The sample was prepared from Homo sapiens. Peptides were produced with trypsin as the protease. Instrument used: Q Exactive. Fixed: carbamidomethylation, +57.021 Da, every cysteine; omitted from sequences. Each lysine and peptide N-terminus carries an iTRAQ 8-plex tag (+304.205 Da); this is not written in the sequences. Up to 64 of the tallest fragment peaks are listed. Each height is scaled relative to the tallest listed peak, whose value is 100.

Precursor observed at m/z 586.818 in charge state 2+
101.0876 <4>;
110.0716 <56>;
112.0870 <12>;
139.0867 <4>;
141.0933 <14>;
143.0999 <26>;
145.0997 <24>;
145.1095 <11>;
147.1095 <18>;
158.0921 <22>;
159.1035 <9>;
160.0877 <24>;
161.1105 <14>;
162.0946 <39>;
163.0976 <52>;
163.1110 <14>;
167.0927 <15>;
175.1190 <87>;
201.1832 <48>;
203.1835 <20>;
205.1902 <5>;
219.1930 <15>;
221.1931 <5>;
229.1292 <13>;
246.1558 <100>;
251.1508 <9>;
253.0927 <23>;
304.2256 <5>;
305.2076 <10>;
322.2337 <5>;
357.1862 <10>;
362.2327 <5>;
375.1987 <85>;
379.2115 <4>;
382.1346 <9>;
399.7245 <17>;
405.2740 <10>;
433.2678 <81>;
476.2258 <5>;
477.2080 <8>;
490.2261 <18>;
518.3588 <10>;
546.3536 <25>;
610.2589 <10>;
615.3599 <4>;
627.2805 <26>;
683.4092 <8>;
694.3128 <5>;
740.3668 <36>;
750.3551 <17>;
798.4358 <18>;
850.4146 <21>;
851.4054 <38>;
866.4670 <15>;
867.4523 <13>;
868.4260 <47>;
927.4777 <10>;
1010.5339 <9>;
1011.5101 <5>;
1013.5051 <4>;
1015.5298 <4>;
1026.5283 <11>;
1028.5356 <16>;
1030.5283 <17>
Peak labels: 175.1190: y1 +R, 246.1558: y2 +A, 375.1987: y3 +E, 490.2261: y4 +D, 627.2805: y5 +H, 740.3668: y6 +L, 433.2678: b1 +Q, 546.3536: b2 +L, 683.4092: b3 +H, 798.4358: b4 +D, 399.7245: b4(2+), 927.4777: b5 +E, 158.0921: y1-NH3, 229.1292: y2-NH3, 357.1862: y3-H2O, 610.2589: y5-NH3, 405.2740: a1, 518.3588: a2, 251.1508: internal LH, 253.0927: internal HD, 382.1346: internal HDE, 110.0716: imm. H, 112.0870: imm. R-NH3
Sequences that fit: {"QLHDEAR": "near certain, 99%"}
PTMs: only the fixed ones
Chemical formula: C42[13C]7H81N16[15N]O16
Monoisotopic mass: 1171.6252 Da
Explained intensity: 53%
Bonds covered: 6 of 6
Species: Homo sapiens
Order not shown by the fragments: none